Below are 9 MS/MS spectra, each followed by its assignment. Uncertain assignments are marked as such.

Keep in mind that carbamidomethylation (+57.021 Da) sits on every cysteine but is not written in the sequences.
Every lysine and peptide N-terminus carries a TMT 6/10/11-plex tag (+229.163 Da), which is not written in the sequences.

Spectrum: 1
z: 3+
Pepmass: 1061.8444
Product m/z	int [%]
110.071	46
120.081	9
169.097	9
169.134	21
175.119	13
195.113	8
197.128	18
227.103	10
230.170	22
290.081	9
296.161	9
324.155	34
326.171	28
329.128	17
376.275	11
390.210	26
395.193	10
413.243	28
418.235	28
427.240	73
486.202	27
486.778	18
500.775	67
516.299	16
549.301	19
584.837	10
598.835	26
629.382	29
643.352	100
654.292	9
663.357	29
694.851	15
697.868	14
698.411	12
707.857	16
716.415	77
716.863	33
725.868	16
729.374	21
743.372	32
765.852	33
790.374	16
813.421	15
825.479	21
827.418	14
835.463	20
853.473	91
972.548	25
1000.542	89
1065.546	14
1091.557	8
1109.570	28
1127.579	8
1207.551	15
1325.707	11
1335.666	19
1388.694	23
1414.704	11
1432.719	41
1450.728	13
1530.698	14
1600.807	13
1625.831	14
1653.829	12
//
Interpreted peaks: y1 = 175.12, y3 = 390.21, y6 = 643.35, y11 = 1207.55, y14 = 1530.70, y14 2+ = 765.85, b3 = 516.30, b4 = 629.38, b5 = 716.42, b6 = 853.47, b6 2+ = 427.24, b7 = 1000.54, b7 2+ = 500.78, b8 2+ = 549.30, b9 2+ = 598.84, b10 = 1325.71, b10 2+ = 663.36, b11 2+ = 743.37, b13 = 1653.83, b13 2+ = 827.42, y8-H3PO4 = 813.42, y11-H3PO4 = 1109.57, y13-H3PO4 = 1335.67, y14-H3PO4 = 1432.72, y14-H3PO4 2+ = 716.86, y16-H3PO4 = 1600.81, b6-H2O = 835.46, b6-H2O 2+ = 418.24, a6 = 825.48, a7 = 972.55, a13 = 1625.83, PA internal = 169.10, PV-CO internal = 169.13, PP internal = 195.11, PV internal = 197.13, PE internal = 227.10, EC internal = 290.08, PPE internal = 324.16, PVE internal = 326.17, CPA internal = 329.13, APPE internal = 395.19, PVEC internal = 486.20, PVECPA internal = 654.29, immonium H = 110.07, immonium F = 120.08, intact tag = 230.17
Suggested sequence: ANTLSHFPVECPAPPEPAQTS[+79.9663]PGVSQR
Confidence: 90%
Also possible: ANTLSHFPVECPAPPEPAQT[+79.9663]SPGVSQR 5%
Stretches of unproven order: A1-T3, P12-A13, P14-E16, P17-S21, P22-V24, S25-Q26

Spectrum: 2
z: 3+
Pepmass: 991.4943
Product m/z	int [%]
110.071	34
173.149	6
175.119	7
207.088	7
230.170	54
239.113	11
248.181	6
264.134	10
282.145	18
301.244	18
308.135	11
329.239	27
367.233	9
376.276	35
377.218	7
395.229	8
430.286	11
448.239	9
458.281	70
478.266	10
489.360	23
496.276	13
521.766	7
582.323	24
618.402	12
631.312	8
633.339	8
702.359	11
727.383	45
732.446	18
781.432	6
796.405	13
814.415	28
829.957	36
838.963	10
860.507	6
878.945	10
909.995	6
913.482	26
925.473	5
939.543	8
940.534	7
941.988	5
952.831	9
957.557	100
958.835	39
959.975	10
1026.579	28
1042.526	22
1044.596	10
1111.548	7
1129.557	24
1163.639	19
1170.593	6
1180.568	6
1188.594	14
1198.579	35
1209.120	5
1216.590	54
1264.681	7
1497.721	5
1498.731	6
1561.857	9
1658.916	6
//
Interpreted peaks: y1 = 376.28, y2 = 489.36, y3 = 618.40, y4 = 732.45, y5 = 860.51, y6 = 957.56, y8 2+ = 631.31, y13 2+ = 878.95, b1 = 329.24, b2 = 458.28, b5 = 727.38, b6 = 814.42, b7 = 913.48, b8 = 1042.53, b9 = 1129.56, b10 = 1216.59, b13 = 1497.72, y6-H2O = 939.54, y6-NH3 = 940.53, y7-H3PO4 = 1026.58, y8-H3PO4 = 1163.64, y8-H3PO4 2+ = 582.32, y9-H3PO4 = 1264.68, y12-H3PO4 = 1561.86, y12-H3PO4 2+ = 781.43, y13-H3PO4 = 1658.92, y13-H3PO4 2+ = 829.96, y21-H3PO4 2+ = 1209.12, b6-H2O = 796.41, b9-H2O = 1111.55, b10-H2O = 1198.58, a1 = 301.24, a2 = 430.29, a10 = 1188.59, p-H3PO4 3+ = 958.84, TH internal = 239.11, SPP-H2O internal = 264.13, SPP internal = 282.15, PPSI internal = 395.23, PPSIT internal = 496.28, PPSITH internal = 633.34, immonium H = 110.07, intact tag = 230.17, b13 M+1 = 1498.73
Suggested sequence: VEPGDSVESSPPSITHS[+79.9663]PQNELK
Confidence: 99%
Stretches of unproven order: P3-D5, P11-S13, I14-T15, H16-S17

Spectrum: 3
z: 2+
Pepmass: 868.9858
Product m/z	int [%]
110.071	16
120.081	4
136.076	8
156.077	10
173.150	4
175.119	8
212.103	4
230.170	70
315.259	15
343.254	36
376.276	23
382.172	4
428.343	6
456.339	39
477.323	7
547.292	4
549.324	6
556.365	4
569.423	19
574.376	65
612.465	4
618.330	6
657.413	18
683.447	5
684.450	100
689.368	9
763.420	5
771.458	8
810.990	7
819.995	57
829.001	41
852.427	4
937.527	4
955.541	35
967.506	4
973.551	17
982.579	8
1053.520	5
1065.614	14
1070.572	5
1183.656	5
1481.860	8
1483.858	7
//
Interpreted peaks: y1 = 376.28, y2 = 477.32, y3 = 574.38, y7 = 1053.52, b1 = 343.25, b2 = 456.34, b3 = 569.42, b4 = 684.45, b7 = 982.58, y3-H2O = 556.37, y4-H3PO4 = 657.41, y5-H3PO4 = 771.46, y7-H3PO4 = 955.54, y8-H3PO4 = 1070.57, y9-H3PO4 = 1183.66, b8-H3PO4 = 1065.61, a1 = 315.26, a2 = 428.34, p-H3PO4 2+ = 820.00, intact tag = 230.17
Suggested sequence: LLLDPSNT[+79.9663]PTK
Confidence: 99%
Stretches of unproven order: P5-N7

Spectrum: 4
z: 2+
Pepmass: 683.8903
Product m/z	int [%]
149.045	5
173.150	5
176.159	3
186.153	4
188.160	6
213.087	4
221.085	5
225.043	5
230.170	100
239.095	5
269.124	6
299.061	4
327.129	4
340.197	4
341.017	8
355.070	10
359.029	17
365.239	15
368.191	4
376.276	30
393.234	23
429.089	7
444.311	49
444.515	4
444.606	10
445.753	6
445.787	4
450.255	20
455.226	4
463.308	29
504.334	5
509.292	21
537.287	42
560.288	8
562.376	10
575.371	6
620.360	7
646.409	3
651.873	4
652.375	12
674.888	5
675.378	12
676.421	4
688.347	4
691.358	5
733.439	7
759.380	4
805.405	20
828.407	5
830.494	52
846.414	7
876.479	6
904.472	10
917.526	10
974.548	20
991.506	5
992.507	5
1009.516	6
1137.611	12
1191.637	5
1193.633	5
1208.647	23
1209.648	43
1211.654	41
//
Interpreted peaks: y1 = 376.28, y2 = 463.31, y3 = 562.38, y4 = 676.42, y5 = 733.44, y6 = 830.49, y7 = 917.53, y8 = 974.55, b1 = 393.23, b2 = 450.26, b3 = 537.29, b5 = 691.36, b6 = 805.41, b7 = 904.47, b8 = 991.51, a1 = 365.24, a3 = 509.29, a7 = 876.48, p-H2O 2+ = 674.89, p-NH3 2+ = 675.38, PGN internal = 269.12, PGNV internal = 368.19, PGNVS internal = 455.23, intact tag = 230.17, b8 M+1 = 992.51
Suggested sequence: YGSPGNVSK
Confidence: 99%
Stretches of unproven order: none

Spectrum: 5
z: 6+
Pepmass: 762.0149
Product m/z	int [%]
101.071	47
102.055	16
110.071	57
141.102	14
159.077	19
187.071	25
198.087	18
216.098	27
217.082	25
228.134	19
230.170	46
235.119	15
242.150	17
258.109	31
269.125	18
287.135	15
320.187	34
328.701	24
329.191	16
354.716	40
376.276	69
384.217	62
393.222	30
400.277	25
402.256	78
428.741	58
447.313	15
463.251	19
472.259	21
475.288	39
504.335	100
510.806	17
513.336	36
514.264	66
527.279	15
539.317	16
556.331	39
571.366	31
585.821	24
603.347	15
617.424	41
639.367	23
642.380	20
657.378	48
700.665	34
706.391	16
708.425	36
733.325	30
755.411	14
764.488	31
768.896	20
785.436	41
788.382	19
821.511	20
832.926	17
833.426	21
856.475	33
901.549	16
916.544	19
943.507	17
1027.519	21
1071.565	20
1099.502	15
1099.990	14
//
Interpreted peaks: y1 = 376.28, y2 = 513.34, y3 = 642.38, y6 = 1027.52, y6 2+ = 514.26, b2 = 402.26, b4 = 556.33, b5 = 657.38, b6 = 785.44, b7 = 856.48, b8 = 943.51, b9 = 1071.57, y12-H3PO4 2+ = 788.38, b5-H2O = 639.37, AGS-H2O internal = 198.09, AGS internal = 216.10, GEA internal = 258.11, GTQ-H2O internal = 269.13, GTQ internal = 287.14, immonium Q = 101.07, immonium E = 102.06, immonium H = 110.07, intact tag = 230.17
Suggested sequence: TAPGTQASQVQLGEAAGSASETPAGTES[+79.9663]PHSSAS[+79.9663]PCQEHK
Confidence: 20%
Also possible: TAPGTQASQVQLGEAAGSASETPAGTES[+79.9663]PHS[+79.9663]SASPCQEHK 10%; TAPGTQASQVQLGEAAGSASETPAGTES[+79.9663]PHSS[+79.9663]ASPCQEHK 10%; TAPGTQASQVQLGEAAGSASET[+79.9663]PAGTESPHSSAS[+79.9663]PCQEHK 10%

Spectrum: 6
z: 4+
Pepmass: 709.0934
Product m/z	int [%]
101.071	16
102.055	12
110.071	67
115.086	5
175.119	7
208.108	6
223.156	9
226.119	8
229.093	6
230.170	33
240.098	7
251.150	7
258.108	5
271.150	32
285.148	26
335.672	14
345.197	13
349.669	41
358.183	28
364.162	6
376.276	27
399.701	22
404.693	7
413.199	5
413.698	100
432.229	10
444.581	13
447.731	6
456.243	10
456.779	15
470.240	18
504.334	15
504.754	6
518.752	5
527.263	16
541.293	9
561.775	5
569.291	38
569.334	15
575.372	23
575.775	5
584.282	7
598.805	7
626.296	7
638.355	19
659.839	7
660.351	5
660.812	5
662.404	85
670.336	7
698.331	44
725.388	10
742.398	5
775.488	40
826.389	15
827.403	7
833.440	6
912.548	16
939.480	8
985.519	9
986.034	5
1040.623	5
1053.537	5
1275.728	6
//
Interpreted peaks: y1 = 376.28, y2 = 504.33, y3 = 575.37, y4 = 662.40, y5 = 775.49, y6 = 912.55, y6 2+ = 456.78, y8 2+ = 569.33, b1 = 345.20, b2 = 432.23, b3 = 569.29, b3 2+ = 285.15, b4 = 698.33, b4 2+ = 349.67, b5 = 826.39, b5 2+ = 413.70, b6 = 939.48, b6 2+ = 470.24, b7 2+ = 527.26, b8 2+ = 584.28, b5-H2O 2+ = 404.69, b7-NH3 2+ = 518.75, b8-NH3 2+ = 575.78, b9-NH3 2+ = 626.30, a3 = 541.29, a4 = 670.34, HL-CO internal = 223.16, PQ internal = 226.12, NN internal = 229.09, EQ-H2O internal = 240.10, HL internal = 251.15, EQ internal = 258.11, immonium Q = 101.07, immonium E = 102.06, immonium H = 110.07, intact tag = 230.17
Suggested sequence: DSHEQLNNTSSSS[+79.9663]PQHLSAQK
Confidence: 45%
Also possible: DSHEQLNNTSS[+79.9663]SSPQHLSAQK 15%; DSHEQLNNTS[+79.9663]SSSPQHLSAQK 15%; DSHEQLNNTSSS[+79.9663]SPQHLSAQK 15%

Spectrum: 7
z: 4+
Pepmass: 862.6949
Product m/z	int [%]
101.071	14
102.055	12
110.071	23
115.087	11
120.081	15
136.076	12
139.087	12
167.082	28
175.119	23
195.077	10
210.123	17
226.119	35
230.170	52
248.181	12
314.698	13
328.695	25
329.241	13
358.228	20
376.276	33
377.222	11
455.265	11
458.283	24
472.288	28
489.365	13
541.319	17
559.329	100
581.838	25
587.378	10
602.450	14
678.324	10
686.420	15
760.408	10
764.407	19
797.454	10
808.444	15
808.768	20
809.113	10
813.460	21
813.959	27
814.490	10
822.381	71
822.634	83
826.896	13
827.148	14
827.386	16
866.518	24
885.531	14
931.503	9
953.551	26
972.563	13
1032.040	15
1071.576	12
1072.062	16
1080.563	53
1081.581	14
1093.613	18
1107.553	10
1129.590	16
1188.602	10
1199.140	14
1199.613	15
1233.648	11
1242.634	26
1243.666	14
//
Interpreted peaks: y1 = 175.12, y4 = 472.29, y6 = 686.42, y7 = 814.49, y20 2+ = 1032.04, y21 2+ = 1080.56, b1 = 329.24, b2 = 458.28, b3 = 559.33, b6 = 866.52, b7 = 953.55, y4-NH3 = 455.27, y7-NH3 = 797.45, y21-NH3 2+ = 1072.06, y25-H3PO4 2+ = 1242.63, b3-H2O = 541.32, b9-H3PO4 = 1093.61, immonium Q = 101.07, immonium E = 102.06, intact tag = 230.17
Suggested sequence: VETPPLSAS[+79.9663]PPQQRPPGPGTGDSAQTLPSLR
Confidence: 90%
Stretches of unproven order: P4-L6, A8-P10, Q12-A24, T26-L27, P28-L30

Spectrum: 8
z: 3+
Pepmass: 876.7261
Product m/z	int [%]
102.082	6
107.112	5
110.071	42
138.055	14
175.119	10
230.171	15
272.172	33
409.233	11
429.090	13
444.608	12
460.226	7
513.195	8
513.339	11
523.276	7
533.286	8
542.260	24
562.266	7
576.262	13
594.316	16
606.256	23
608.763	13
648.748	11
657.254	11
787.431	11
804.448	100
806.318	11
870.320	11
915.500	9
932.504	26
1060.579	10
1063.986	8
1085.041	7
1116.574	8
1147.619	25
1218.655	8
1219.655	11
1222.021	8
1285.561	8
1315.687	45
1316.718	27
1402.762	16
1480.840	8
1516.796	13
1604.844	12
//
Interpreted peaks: y1 = 175.12, y2 = 272.17, y3 = 409.23, y4 = 523.28, y5 = 594.32, y7 = 804.45, y8 = 932.50, y9 = 1060.58, y10 = 1147.62, y11 = 1218.66, y12 = 1315.69, y14 = 1516.80, b6 2+ = 513.20, b9 2+ = 657.25, y7-NH3 = 787.43, y8-NH3 = 915.50, b3-H3PO4 = 606.26, b5-H2O = 870.32, b9-NH3 2+ = 648.75, PLANH internal = 533.29, immonium H = 110.07, intact tag = 230.17, y11 M+1 = 1219.66
Suggested sequence: M[+15.9949]CS[+79.9663]PSHSNSPASQQPLANHPR
Confidence: 95%
Stretches of unproven order: M1-H6, N8-S9, P15-L16

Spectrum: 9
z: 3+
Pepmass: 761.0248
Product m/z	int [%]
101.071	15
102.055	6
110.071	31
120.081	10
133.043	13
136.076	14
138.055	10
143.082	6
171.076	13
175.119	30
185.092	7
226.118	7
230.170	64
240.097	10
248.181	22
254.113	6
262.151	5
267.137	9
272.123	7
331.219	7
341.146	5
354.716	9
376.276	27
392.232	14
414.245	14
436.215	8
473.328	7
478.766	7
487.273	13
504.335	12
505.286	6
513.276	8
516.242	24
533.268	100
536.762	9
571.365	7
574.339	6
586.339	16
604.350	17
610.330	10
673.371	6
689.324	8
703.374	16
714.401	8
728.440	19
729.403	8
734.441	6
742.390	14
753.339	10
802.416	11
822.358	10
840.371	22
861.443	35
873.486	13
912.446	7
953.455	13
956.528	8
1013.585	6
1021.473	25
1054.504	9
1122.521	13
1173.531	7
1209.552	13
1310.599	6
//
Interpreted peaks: y1 = 175.12, y2 = 262.15, y4 = 436.22, y5 = 533.27, y5 2+ = 267.14, y7 = 703.37, y9 = 861.44, y10 = 1021.47, y11 = 1122.52, y12 = 1209.55, y13 = 1310.60, b1 = 331.22, b3 = 505.29, b4 = 604.35, y5-NH3 = 516.24, y8-H2O = 742.39, b3-H2O = 487.27, b4-H2O = 586.34, b5-H3PO4 = 673.37, b5-H2O = 753.34, b6-H2O = 840.37, b7-H3PO4 = 873.49, b7-H2O = 953.46, b8-H2O = 1054.50, PS internal = 185.09, PSS-H2O internal = 254.11, PSS internal = 272.12, immonium C(cam) = 133.04, intact tag = 230.17
Suggested sequence: TSSVS[+79.9663]SLTSTCTGGIPSSSR
Confidence: 85%
Also possible: TSSVSS[+79.9663]LTSTCTGGIPSSSR 5%
Stretches of unproven order: S5-L7, T12-G13, G14-I15

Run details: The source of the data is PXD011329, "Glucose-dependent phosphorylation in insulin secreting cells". The sample originates from Rattus norvegicus. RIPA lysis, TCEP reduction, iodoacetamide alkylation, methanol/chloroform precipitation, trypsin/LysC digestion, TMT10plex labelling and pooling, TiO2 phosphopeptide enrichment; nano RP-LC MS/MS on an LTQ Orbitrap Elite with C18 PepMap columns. Proteolytic enzyme: trypsin. Spectra from LTQ Orbitrap Elite.